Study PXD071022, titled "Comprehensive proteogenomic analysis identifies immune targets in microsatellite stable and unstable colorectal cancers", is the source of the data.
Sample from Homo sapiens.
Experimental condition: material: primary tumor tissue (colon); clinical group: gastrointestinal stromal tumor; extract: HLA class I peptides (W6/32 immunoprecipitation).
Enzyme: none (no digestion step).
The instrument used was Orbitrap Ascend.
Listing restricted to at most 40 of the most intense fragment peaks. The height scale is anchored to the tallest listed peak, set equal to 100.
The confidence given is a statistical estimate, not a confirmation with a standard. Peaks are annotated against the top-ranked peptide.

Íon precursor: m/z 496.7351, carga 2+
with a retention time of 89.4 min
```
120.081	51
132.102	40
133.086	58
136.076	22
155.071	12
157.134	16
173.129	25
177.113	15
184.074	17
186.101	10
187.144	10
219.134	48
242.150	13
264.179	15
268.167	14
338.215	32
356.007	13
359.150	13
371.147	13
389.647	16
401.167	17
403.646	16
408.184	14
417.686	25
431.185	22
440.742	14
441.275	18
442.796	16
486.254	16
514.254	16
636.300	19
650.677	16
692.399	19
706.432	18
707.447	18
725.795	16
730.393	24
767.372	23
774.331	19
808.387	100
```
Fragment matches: 132.102 y1, 219.134 y2, 401.167 b4, 486.254 a5, 514.254 b5, 774.331 b7, 808.387 y7
Assignment: SPSEIMESL
Probability: 98%
Modifications: none
Chemical formula: C41H69N9O17S
Theoretical neutral mass: 991.4532 Da
Mass error: +2.5 ppm
Explained intensity: 28%
Cleavages seen: 5 of 8
Organism: Homo sapiens
Measured neutral mass: 991.456 Da
Order taken from the database: S1-P2, S3-E4, M6-E7